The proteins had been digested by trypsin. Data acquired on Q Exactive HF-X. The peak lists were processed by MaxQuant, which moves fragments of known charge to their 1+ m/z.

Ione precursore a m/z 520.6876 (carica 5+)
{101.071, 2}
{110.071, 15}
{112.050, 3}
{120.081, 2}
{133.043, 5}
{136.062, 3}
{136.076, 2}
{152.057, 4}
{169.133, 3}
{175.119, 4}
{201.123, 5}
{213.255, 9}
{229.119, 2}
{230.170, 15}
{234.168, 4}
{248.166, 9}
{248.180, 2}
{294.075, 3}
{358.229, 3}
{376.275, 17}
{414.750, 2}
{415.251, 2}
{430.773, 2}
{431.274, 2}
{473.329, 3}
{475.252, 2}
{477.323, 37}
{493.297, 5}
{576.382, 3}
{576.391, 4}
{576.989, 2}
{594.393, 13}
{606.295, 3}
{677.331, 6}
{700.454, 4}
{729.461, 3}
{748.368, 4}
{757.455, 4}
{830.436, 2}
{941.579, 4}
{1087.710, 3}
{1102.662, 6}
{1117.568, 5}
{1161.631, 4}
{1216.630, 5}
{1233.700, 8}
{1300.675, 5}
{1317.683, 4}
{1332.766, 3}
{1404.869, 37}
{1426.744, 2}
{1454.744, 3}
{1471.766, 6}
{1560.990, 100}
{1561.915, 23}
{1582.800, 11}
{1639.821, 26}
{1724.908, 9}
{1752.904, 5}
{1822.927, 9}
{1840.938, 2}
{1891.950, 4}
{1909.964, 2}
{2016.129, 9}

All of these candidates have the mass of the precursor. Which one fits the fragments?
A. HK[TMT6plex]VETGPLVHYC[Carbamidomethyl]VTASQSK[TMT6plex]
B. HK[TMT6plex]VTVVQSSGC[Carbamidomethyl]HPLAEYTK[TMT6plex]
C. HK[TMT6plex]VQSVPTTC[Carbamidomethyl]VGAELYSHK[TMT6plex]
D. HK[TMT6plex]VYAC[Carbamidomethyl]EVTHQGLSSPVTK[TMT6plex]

Best fit: D

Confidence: confident, 99%
Fragment matches: 101.071 Imm-Q | 110.071 Imm-H | 133.043 Imm-C(cam) | 136.076 Imm-Y | 230.170 whole tag | 248.166 b2++ | 376.275 y1+ | 414.750 b5++ | 415.251 y6-H2O++ | 477.323 y2+ | 576.382 b3-H2O+ | 576.391 y3+ | 594.393 b3+ | 729.461 a4+ | 757.455 b4+ | 1117.568 b7+ | 1216.630 b8+ | 1317.683 b9+ | 1426.744 a10+ | 1454.744 b10+ | 1582.800 b11+ | 1639.821 b12+ | 1724.908 a13+ | 1752.904 b13+